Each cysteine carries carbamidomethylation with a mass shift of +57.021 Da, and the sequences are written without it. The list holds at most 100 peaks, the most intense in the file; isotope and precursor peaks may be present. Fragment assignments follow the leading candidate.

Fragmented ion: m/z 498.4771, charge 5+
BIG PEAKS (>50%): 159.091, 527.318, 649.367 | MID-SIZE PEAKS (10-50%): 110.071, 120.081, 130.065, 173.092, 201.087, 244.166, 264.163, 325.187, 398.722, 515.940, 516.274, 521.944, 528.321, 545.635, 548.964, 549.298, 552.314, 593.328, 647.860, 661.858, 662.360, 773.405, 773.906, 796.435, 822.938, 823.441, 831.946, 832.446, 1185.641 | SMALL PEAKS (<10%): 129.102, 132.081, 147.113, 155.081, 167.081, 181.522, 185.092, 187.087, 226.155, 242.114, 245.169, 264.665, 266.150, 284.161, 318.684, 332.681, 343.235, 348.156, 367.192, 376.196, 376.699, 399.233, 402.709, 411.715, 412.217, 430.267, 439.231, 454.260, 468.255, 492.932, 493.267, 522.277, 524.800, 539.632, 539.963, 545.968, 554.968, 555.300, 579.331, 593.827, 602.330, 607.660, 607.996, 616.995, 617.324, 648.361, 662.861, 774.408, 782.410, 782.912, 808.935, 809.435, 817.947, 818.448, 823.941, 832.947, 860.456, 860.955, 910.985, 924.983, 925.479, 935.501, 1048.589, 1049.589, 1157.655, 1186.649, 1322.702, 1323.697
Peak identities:
147.113: y1
244.166: y2
343.235: y3
430.267: y4
527.318: y5
264.163: y5²⁺
399.233: b3
332.681: b5²⁺
376.196: b6²⁺
411.715: b7²⁺
935.501: b8
468.255: b8²⁺
1048.589: b9
524.800: b9²⁺
1185.641: b10
593.328: b10²⁺
1322.702: b11
661.858: b11²⁺
492.932: b13³⁺
782.410: b14²⁺
521.944: b14³⁺
831.946: b15²⁺
554.968: b15³⁺
924.983: b16²⁺
616.995: b16³⁺
129.102: y1-H2O
226.155: y2-H2O
367.192: b6-H2O²⁺
402.709: b7-H2O²⁺
773.405: b14-H2O²⁺
822.938: b15-H2O²⁺
1157.655: a10
155.081: int. PG
167.081: int. PS-H2O
185.092: int. PS
242.114: int. PGS
266.150: int. PSV-H2O
284.161: int. PSV
110.071: imm. H
159.091: imm. W
245.169: y2 iso1
264.665: y5²⁺ iso1
376.699: b6²⁺ iso1
412.217: b7²⁺ iso1
493.267: b13³⁺ iso1
522.277: b14³⁺ iso1
528.321: y5 iso1
555.300: b15³⁺ iso1
593.827: b10²⁺ iso1
617.324: b16³⁺ iso1
662.360: b11²⁺ iso1
662.861: b11²⁺ iso2
773.906: b14-H2O²⁺ iso1
774.408: b14-H2O²⁺ iso2
782.912: b14²⁺ iso1
823.441: b15-H2O²⁺ iso1
823.941: b15-H2O²⁺ iso2
832.446: b15²⁺ iso1
832.947: b15²⁺ iso2
1049.589: b9 iso1
1186.649: b10 iso1
1323.697: b11 iso1
ID: RLEQHSAILHHPGSVWIPSVPK
Match probability: 99%
Chemical formula: C114H178N34O29; Calculated mass: 2487.3499 Da; Protein match: Uncharacterized protein (TGME49_248740, S8G0I2); Residues: 990-1011; Taxon: Toxoplasma gondii; Neutral mass: 2487.349 Da; Residues whose order the peaks leave open: R1-E3, Q4-H5, P12-G13
Likely also present: AEFPLTYR, charge 2, m/z 498.76; its peaks: b2 201.087, b3 348.156, y3 439.231, y4 552.314, y5 649.367, y6 796.435, y7 925.479

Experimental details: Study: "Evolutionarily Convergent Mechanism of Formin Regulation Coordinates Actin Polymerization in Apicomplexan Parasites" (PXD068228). Species sampled: Toxoplasma gondii ME49. Sample details: strain: ME49; extract: in-gel tryptic digest. Peptides were produced with trypsin as the protease. The peptides were measured on Orbitrap Eclipse.